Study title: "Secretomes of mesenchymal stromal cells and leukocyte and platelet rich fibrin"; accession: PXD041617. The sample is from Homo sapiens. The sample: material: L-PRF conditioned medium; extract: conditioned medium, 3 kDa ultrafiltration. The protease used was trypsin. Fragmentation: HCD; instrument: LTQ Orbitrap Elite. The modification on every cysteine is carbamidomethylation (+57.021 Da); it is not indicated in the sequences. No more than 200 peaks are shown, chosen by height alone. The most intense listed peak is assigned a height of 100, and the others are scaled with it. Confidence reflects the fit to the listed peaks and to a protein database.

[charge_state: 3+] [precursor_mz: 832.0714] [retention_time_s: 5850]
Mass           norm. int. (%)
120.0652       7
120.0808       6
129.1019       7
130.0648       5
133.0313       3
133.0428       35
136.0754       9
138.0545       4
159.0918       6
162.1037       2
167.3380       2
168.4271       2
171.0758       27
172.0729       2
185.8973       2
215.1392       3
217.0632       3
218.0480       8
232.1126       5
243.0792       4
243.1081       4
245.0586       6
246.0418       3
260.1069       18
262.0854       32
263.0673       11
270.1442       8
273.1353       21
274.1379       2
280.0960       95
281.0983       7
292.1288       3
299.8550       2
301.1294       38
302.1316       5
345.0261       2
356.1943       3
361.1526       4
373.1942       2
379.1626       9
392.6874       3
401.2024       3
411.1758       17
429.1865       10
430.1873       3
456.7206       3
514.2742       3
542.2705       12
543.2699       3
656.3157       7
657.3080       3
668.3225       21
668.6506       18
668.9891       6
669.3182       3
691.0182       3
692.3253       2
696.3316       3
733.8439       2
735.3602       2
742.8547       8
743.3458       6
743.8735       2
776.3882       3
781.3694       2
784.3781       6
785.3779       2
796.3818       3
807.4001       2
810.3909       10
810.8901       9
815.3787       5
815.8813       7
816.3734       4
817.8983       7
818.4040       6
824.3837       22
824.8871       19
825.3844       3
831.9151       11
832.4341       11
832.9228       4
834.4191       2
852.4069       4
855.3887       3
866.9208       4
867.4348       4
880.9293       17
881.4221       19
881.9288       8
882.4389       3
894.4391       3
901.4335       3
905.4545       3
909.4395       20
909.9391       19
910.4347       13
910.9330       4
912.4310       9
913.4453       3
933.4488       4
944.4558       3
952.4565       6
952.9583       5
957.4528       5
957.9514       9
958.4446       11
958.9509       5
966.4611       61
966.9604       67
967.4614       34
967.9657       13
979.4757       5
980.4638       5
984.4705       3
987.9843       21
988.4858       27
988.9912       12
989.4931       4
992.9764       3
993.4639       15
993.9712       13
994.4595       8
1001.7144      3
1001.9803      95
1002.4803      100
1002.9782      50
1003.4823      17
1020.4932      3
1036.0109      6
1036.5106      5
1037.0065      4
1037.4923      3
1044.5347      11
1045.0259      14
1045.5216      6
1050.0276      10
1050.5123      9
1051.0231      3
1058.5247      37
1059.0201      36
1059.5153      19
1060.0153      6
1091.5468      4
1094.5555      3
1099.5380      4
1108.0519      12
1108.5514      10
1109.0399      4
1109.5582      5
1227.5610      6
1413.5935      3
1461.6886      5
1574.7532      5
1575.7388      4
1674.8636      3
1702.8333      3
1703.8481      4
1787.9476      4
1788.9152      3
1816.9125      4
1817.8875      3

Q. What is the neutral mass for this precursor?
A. The expression (m/z − 1.00728) × 3 evaluates to 2493.192 Da.

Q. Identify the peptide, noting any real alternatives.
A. HYQINQQWERTYLGNALVCT
Confidence in the match: near certain

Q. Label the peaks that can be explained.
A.
b16++ M+1 1002.4803
b16++ 1001.9803
y2 280.0960
b15++ M+1 966.9604
b15++ 966.4611
b16++ M+2 1002.9782
b2 301.1294
b17++ 1058.5247
b17++ M+1 1059.0201
immonium C(cam) 133.0428
b15++ M+2 967.4614
y2-H2O 262.0854
b12++ 824.3837
a2 273.1353
b14++ 909.4395
b17++ M+2 1059.5153
b12++ M+1 824.8871
b14++ M+1 909.9391
VC internal 260.1069
b3-H2O 411.1758
b16++ M+3 1003.4823
b13++ 880.9293
y9-NH3 993.4639
b14++ M+2 910.4347
b15++ M+3 967.9657
b18++ 1108.0519
b4 542.2705
b15-NH3++ M+1 958.4446
b3 429.1865
b18++ M+1 1108.5514
b15-NH3++ 957.9514
b7 912.4310
immonium Y 136.0754
y3 379.1626
b11++ 742.8547
y9-NH3 M+1 994.4595
y1 120.0652
b5 656.3157
y2 M+1 281.0983
b12-NH3++ 815.8813
b17++ M+3 1060.0153
b6 784.3781
immonium W 159.0918
b9 1227.5610
b2 M+1 302.1316
VC-CO internal 232.1126
b15-NH3++ M+2 958.9509
b15-H2O++ 957.4528
b12-H2O++ 815.3787
b14++ M+3 910.9330
b18-NH3++ 1099.5380
NQ internal 243.1081
y3-H2O 361.1526
a4 514.2742
b16-H2O++ 992.9764
b6++ 392.6874
YQ internal 292.1288
QIN internal 356.1943
b3 M+1 430.1873
b12++ M+2 825.3844
b4 M+1 543.2699
b14 1817.8875
b7++ 456.7206
b11-H2O++ 733.8439
b10++ 692.3253
b6 M+1 785.3779
GN internal 172.0729
a2 M+1 274.1379

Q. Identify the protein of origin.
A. Fibronectin (FN1, P02751), residues 58 to 77.

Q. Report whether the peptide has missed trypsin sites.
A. Yes: after R10 (1 in all).

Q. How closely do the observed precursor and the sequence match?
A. That is an error of +2.6 ppm, since the calculated m/z is 832.0693.

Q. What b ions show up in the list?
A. b2, b3, b4, b5, b6, b7, b9, b10, b11, b12, b13, b14, b15, b16, b17 and b18.